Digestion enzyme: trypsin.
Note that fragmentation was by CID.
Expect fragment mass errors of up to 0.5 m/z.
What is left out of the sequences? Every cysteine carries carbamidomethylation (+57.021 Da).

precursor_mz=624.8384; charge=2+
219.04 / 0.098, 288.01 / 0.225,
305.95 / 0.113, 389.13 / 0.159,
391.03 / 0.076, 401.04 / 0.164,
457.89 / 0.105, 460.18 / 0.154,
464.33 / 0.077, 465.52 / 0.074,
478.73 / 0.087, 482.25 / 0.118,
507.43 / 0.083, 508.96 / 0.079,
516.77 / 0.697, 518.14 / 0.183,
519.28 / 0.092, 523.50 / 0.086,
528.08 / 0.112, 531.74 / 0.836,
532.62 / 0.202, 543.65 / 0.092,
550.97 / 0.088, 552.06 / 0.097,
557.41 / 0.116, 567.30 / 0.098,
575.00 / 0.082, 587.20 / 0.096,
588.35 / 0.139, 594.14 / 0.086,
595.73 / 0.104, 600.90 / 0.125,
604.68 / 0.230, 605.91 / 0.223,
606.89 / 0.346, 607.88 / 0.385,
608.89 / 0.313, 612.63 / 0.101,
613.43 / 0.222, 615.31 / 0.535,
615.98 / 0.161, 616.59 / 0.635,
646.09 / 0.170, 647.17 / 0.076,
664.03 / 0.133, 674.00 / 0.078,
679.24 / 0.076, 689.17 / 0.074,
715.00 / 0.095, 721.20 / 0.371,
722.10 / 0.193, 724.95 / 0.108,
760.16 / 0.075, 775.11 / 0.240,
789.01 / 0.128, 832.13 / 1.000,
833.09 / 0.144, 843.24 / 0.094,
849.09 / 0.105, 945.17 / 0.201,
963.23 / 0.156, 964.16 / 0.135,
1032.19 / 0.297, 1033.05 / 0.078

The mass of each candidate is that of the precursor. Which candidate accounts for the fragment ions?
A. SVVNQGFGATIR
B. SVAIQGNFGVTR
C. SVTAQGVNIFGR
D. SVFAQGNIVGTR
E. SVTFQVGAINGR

A, i.e. SVVNQGFGATIR. Matches (b and y ions) = 11 for A, 1 for B, 3 for C, 2 for D and 3 for E.

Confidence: high
Annotated peaks:
m/z 288.01: y2
m/z 389.13: y3
m/z 460.18: y4
m/z 482.25: y9²⁺
m/z 528.08: b5
m/z 531.74: y10²⁺
m/z 616.59: precursor-NH3²⁺
m/z 721.20: y7
m/z 722.10: y7 M+1
m/z 843.24: b9-NH3
m/z 963.23: y9